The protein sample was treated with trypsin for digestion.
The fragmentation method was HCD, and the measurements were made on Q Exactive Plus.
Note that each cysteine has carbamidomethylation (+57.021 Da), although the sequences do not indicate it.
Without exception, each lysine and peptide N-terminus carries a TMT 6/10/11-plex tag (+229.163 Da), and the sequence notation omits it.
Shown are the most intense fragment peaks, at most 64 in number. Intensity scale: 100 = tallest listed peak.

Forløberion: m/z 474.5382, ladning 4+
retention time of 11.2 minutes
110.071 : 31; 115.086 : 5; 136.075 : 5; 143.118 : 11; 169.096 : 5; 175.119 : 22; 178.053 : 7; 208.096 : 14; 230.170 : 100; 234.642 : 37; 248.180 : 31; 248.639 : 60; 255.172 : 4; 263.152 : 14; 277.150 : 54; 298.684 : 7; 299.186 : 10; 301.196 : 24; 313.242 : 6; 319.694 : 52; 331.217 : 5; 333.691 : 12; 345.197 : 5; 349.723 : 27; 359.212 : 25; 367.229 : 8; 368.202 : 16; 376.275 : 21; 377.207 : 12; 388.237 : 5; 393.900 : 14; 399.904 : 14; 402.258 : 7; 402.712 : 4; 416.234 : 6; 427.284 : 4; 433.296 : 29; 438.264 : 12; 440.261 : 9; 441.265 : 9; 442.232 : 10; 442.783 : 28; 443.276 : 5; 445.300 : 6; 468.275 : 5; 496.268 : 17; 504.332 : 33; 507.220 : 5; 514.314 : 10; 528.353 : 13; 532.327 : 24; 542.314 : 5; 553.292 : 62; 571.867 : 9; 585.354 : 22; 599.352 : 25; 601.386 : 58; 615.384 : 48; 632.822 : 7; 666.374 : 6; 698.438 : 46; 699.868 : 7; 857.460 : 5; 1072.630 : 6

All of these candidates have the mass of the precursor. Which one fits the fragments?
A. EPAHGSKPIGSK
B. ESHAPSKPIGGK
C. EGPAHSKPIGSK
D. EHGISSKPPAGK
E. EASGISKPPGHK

Option D, EHGISSKPPAGK. Ion types: b and y; matched: 2 for A, 3 for B, 3 for C, 20 for D and 2 for E.

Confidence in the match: firm, 99%
Peak assignments: y(1) = 376.275, y(2) = 433.296, y(3) = 504.332, y(4) = 601.386, y(4)(2+) = 301.196, y(5) = 698.438, y(5)(2+) = 349.723, y(6)(2+) = 528.353, y(7)(2+) = 571.867, y(8)(2+) = 615.384, b(1) = 359.212, b(2) = 496.268, b(2)(2+) = 248.639, b(3) = 553.292, b(3)(2+) = 277.150, b(4) = 666.374, b(4)(2+) = 333.691, b(5)(2+) = 377.207, b(7)(2+) = 599.352, b(7)(3+) = 399.904, b(5)-H2O(2+) = 368.202, a(1) = 331.217, a(2) = 468.275, internal PA = 169.096, internal SSK-H2O = 514.314, internal SSK = 532.327, immonium H = 110.071, intact tag = 230.170